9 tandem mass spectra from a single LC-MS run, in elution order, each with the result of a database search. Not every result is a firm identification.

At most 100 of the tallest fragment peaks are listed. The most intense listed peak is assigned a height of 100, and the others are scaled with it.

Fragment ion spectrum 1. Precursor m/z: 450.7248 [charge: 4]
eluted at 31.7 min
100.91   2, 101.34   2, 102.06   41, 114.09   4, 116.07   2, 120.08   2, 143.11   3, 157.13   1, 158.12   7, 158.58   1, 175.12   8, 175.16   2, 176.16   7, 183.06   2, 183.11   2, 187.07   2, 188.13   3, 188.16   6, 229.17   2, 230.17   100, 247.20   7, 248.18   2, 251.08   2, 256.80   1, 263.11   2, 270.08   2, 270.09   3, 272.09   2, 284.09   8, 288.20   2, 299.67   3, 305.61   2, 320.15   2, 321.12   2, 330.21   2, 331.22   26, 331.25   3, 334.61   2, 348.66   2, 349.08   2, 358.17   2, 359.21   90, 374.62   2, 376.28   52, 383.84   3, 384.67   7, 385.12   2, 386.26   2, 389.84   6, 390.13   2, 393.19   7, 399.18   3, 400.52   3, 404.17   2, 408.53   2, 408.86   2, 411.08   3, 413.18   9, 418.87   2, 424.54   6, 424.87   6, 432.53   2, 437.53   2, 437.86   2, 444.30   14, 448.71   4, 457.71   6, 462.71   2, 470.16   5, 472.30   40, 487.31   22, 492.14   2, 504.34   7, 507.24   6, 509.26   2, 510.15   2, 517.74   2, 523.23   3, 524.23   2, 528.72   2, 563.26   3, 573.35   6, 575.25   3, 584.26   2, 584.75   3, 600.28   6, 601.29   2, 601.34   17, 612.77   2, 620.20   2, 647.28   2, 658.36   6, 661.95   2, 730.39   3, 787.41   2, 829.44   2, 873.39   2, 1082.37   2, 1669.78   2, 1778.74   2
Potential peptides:
1) (tmt)-ELEGEVENEQK(tmt) and a calcium ion in place of two protons (+37.947 Da), position not fixed by the fragments | 90%
Peak identities:
230.17 tag ion
359.21 b1
376.28 y1
102.06 imm. E
472.30 b2
331.22 a1
487.31 y2-NH3
601.34 b3
444.30 a2
384.67 y4-NH3^2
504.34 y2
393.19 y4^2
600.28 y8^2
658.36 b4
507.24 y6^2
457.71 y5^2
573.35 a3
448.71 y5-H2O^2
411.08 int(ENE(ca))
787.41 b5
510.15 int(VENE(ca))
187.07 int(EG)

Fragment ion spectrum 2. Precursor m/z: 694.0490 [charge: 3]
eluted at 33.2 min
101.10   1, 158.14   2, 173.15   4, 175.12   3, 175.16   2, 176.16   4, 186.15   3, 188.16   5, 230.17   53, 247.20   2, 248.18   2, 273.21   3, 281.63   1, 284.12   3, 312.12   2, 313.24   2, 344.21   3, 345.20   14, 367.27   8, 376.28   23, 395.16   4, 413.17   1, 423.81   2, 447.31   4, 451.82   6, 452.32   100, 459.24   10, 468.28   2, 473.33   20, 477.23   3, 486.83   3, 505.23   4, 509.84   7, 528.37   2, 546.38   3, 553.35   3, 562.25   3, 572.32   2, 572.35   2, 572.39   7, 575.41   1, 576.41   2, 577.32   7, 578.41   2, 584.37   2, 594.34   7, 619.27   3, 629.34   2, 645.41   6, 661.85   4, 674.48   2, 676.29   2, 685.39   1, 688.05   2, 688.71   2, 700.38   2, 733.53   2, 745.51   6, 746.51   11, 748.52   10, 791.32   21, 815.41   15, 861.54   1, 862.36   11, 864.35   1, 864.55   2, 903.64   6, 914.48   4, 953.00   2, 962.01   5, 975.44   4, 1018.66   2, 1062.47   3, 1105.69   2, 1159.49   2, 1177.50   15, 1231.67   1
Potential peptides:
1) (tmt)-DC(cam)GGGDALSN(deam)GIK(tmt)K(tmt) | 99%
Peak identities:
452.32 y4^2
230.17 tag ion
376.28 y1
791.32 b6
1177.50 b10
345.20 b1
862.36 b7
367.27 y2^2
509.84 y5^2
903.64 y4
645.41 y8^2
975.44 b8
505.23 b2
477.23 a2
562.25 b3
1062.47 b9
553.35 y6^2
619.27 b4
676.29 b5
1105.69 y6
528.37 int(GIK(tmt))
1018.66 y5
733.53 y2
688.05 parent-H2O^3
423.81 y3^2
1159.49 b10-H2O

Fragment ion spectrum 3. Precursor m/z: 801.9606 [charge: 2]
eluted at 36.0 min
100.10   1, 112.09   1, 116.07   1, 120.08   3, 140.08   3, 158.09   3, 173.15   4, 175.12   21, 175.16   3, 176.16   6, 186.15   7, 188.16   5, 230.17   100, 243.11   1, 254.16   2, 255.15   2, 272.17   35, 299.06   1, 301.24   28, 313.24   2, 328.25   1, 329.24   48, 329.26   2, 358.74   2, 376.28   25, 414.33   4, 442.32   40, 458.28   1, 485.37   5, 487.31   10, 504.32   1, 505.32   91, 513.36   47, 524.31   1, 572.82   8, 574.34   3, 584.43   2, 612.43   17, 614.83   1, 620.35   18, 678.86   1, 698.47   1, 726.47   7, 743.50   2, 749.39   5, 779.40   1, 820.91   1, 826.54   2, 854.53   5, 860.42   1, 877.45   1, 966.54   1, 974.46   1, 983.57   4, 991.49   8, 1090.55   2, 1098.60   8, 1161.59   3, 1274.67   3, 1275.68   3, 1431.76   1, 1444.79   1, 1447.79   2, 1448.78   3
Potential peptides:
1) (tmt)-VLAVNQEN(deam)EK(tmt) | 99%
Peak identities:
230.17 tag ion
505.32 y2
329.24 b1
513.36 b3
442.32 b2
301.24 a1
376.28 y1
620.35 y3
612.43 b4
487.31 y2-H2O
991.49 y6
1098.60 b8
726.47 b5
485.37 a3
854.53 b6
749.39 y4
414.33 a2
983.57 b7
1161.59 y8
1275.68 y9+i
1274.67 y9
584.43 a4
1090.55 y7
826.54 a6
860.42 y5-NH3
974.46 y6-NH3
877.45 y5
698.47 a5
243.11 int(NQ)
966.54 b7-NH3

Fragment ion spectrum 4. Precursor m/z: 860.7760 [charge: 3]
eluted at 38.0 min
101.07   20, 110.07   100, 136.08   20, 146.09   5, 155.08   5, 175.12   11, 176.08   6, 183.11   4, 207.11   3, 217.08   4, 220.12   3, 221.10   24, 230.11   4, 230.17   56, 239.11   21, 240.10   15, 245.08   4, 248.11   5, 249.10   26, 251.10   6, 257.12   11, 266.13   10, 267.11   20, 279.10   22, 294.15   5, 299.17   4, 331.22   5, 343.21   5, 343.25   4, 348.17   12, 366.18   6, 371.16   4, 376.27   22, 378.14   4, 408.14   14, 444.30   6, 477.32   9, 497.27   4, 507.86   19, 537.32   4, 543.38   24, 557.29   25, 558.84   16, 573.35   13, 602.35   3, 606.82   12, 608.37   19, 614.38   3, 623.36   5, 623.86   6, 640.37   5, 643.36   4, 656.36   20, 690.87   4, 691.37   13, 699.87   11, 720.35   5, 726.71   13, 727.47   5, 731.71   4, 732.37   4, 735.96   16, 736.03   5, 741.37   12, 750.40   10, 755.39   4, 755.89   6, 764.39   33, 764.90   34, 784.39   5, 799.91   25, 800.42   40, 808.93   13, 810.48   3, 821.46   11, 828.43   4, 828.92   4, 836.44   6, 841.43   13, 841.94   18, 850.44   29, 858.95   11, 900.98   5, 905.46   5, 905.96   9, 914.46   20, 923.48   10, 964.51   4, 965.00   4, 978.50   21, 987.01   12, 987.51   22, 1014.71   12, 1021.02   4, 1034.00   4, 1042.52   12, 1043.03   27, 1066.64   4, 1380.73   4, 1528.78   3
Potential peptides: no peptide assigned

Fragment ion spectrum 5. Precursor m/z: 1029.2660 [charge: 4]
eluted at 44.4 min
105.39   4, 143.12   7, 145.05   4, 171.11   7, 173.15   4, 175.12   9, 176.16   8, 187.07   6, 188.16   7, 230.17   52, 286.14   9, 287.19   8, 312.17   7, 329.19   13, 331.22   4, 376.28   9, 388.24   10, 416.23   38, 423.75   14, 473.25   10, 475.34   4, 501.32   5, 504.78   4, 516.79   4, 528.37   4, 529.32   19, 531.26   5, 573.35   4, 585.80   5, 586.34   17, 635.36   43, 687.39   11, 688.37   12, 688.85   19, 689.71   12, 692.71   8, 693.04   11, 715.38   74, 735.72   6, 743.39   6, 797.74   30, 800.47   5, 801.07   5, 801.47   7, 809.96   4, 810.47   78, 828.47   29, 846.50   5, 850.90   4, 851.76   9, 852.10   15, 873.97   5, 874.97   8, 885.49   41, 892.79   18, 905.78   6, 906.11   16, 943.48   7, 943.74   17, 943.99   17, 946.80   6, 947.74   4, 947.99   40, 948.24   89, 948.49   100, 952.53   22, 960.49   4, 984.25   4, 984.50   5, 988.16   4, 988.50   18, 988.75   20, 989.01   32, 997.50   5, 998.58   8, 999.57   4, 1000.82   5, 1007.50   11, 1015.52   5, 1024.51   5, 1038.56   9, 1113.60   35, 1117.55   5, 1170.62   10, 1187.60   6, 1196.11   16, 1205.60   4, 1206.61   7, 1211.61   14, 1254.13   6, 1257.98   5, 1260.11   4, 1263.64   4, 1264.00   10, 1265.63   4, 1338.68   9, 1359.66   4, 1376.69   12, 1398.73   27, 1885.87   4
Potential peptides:
1) (tmt)-GEIGEP(ox)GRQGHK(tmt)GEEGDQGELGEVGDQGPP(ox)GPQGLR | 30%
2) (tmt)-GEIGEPGRQGHK(tmt)GEEGDQGELGEVGDQGP(ox)P(ox)GPQGLR | 5%
Peak identities (first sequence):
715.38 b5
230.17 tag ion
416.23 b2
529.32 b3
586.34 b4
687.39 a5
388.24 a2
175.12 y1
287.19 b1
501.32 a3

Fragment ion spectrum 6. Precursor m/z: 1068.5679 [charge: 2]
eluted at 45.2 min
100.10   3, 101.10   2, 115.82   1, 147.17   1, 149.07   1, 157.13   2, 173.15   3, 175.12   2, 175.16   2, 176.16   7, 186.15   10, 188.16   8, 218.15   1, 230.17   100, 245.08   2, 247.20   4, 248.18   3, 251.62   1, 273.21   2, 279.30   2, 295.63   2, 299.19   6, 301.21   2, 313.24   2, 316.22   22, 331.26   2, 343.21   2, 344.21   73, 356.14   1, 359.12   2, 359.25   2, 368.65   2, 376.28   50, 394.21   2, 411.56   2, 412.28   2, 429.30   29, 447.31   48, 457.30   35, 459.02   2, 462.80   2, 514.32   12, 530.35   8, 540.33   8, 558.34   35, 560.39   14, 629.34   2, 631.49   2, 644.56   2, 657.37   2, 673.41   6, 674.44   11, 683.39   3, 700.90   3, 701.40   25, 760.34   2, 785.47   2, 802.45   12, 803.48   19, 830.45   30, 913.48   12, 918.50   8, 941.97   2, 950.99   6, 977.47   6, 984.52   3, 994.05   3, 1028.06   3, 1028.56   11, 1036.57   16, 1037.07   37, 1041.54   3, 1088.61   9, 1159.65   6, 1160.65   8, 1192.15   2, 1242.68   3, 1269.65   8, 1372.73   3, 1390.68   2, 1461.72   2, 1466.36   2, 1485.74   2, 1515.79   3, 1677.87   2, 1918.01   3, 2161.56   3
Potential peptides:
1) (tmt)-NLTE(me)EM(ox)AGLDENIAK(tmt) | 90%
Peak identities:
230.17 tag ion
344.21 b1
376.28 y1
447.31 y2
1037.07 parent-CH4SO^2+i
558.34 b3
457.30 b2
830.45 b5
429.30 a2
701.40 b4
316.22 a1
803.48 y5
1036.57 parent-CH4SO^2
560.39 y3
913.48 b6-CH4SO
802.45 a5
674.44 y4
1088.61 y8
540.33 b3-H2O
530.35 a3
1269.65 b10-CH4SO
918.50 y6
1160.65 y9+i
1159.65 y9
977.47 b6
673.41 a4
1041.54 b8-CH4SO
984.52 b7-CH4SO
683.39 b4-H2O
359.12 int(DEN)
785.47 y5-H2O
245.08 int(DE)
359.25 y1-NH3

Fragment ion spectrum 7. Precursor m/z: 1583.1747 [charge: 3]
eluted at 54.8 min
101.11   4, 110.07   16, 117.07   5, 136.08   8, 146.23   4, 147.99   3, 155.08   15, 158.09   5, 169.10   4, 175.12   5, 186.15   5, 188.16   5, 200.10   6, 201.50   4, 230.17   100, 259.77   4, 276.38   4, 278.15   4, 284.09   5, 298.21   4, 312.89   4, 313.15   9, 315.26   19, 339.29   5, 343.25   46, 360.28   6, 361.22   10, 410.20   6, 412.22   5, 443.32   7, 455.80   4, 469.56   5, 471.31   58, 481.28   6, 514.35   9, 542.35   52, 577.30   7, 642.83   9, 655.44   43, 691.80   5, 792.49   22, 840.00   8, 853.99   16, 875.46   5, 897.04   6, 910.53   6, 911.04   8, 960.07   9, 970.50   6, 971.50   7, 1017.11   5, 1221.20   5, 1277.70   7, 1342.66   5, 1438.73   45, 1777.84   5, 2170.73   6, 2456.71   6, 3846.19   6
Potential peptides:
1) (tmt)-LQAIHLEGEK(tmt)EIVIYQDDLEGDVQIPGPPTNVQASEVSR picked at isotope +2 | 80%
2) (tmt)-LQAIHLEGEK(tmt)EIVIYQ(deam)DDLEGDVQIPGPPTNVQASEVSR picked at isotope +1 | 5%
Peak identities (first sequence):
230.17 tag ion
471.31 b2
542.35 b3
343.25 b1
1438.73 y14
655.44 b4
792.49 b5
315.26 a1
853.99 b11^2
110.07 imm. H
155.08 int(PG)
361.22 y3
514.35 a3
642.83 y12^2
313.15 int(PTN)
960.07 b13^2
136.08 imm. Y
443.32 a2
577.30 y5
971.50 y9-H2O
910.53 b12^2
410.20 int(PPTN)
200.10 int(QA)
875.46 y8
158.09 y1-NH3
175.12 y1
412.22 int(PTNV)

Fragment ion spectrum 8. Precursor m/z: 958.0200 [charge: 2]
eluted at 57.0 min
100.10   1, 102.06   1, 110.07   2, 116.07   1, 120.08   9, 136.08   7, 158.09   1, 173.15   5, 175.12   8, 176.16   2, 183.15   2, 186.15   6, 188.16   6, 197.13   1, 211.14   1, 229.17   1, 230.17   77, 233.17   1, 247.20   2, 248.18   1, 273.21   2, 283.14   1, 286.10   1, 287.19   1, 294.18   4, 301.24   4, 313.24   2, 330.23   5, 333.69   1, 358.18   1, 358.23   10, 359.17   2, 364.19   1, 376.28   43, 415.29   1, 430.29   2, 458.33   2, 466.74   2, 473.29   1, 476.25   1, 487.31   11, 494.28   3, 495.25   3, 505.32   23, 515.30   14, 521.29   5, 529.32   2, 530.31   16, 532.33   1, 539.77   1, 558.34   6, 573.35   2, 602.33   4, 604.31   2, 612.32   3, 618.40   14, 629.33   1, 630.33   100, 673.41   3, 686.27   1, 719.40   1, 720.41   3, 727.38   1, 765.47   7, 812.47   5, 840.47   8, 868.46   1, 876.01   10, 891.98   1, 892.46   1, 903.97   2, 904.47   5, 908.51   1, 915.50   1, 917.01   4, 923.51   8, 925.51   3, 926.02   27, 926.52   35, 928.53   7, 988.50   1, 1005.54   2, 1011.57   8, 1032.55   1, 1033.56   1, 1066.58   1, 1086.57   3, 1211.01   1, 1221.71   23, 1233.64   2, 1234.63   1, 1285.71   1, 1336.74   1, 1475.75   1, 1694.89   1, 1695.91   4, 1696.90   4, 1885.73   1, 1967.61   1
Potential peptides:
1) (tmt)-GK(succ)DPLM(ox)YFIEK(tmt) | 90%
Peak identities:
630.33 b3
230.17 tag ion
376.28 y1
926.52 parent-CH4SO^2+i
926.02 parent-CH4SO^2
505.32 y2
1221.71 y8-CH4SO
618.40 y3
515.30 b2
487.31 a2
120.08 imm. F
1011.57 y6-CH4SO
840.47 b5
923.51 b6-CH4SO
765.47 y4
928.53 y5
136.08 imm. Y
812.47 a5
602.33 a3
1086.57 b7-CH4SO
612.32 b3-H2O
1233.64 b8-CH4SO
1475.75 b10-CH4SO
358.18 int(PLM(ox))
1336.74 y9-CH4SO
1285.71 y8
102.06 imm. E
287.19 b1
727.38 b4

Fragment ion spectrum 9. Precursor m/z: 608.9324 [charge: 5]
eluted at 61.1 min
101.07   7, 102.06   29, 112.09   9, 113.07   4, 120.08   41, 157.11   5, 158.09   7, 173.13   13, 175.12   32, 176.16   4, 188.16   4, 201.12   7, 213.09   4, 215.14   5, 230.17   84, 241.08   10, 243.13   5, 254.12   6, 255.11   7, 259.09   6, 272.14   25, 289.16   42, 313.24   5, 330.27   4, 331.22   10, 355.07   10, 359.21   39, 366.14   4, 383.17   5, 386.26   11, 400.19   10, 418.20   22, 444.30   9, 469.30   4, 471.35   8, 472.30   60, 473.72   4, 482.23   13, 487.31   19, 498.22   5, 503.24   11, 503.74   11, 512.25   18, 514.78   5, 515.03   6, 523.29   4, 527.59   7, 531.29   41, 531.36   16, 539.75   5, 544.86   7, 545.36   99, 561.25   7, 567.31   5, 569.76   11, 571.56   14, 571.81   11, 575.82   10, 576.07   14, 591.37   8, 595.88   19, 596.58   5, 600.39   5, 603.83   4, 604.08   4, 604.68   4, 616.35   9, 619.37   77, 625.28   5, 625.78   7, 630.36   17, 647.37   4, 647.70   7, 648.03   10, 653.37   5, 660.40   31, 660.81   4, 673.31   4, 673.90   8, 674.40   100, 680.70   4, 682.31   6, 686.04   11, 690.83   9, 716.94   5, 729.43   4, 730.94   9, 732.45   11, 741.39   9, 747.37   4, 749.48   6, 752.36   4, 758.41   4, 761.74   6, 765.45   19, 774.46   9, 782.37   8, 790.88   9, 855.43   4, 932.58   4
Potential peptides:
1) (tmt)-ELFLK(tmt)EEISLLEDLNQVIENR with a calcium ion in place of two protons (+37.947 Da); the site is not settled | 90%
Peak identities:
674.40 b7^2
545.36 b5^2
230.17 tag ion
619.37 b3
472.30 b2
289.16 y2
120.08 imm. F
531.29 y4
359.21 b1
175.12 y1
102.06 imm. E
272.14 y2-NH3
418.20 y3
765.45 b9-H2O^2
487.31 int(K(tmt)E)
630.36 y5
173.13 int(IS-CO)
569.76 y9^2
732.45 b4
400.19 y3-H2O
331.22 a1
241.08 int(EE-H2O)
790.88 y13^2
741.39 y6-NH3
774.46 b9^2
444.30 a2
730.94 b8^2
690.83 y11^2
616.35 int(K(tmt)EE)
112.09 imm. R-NH3
782.37 y13-NH3^2
591.37 a3
471.35 int(LK(tmt))
561.25 y9-NH3^2
158.09 y1-NH3
201.12 int(IS)
625.78 y10-H2O^2+i
101.07 imm. Q
682.31 y11-NH3^2
259.09 int(EE)
600.39 int(LK(tmt)E)
625.28 y10-H2O^2
243.13 int(EI)
157.11 y1-H2O
215.14 int(EI-CO)
469.30 int(K(tmt)E-H2O)
758.41 y6
747.37 y12^2
729.43 int(LK(tmt)EE)
855.43 y7-NH3

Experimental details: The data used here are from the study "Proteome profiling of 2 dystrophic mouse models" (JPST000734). Organism(s): Mus musculus. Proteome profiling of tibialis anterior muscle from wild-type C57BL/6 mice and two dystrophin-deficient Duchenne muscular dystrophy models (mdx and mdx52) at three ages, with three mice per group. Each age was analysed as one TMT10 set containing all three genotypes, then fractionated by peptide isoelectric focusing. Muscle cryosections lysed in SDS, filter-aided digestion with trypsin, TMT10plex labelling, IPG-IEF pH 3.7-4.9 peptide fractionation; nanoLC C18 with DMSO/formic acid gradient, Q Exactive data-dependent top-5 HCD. For digestion, trypsin was used. Recorded with HCD fragmentation (instrument: Q Exactive).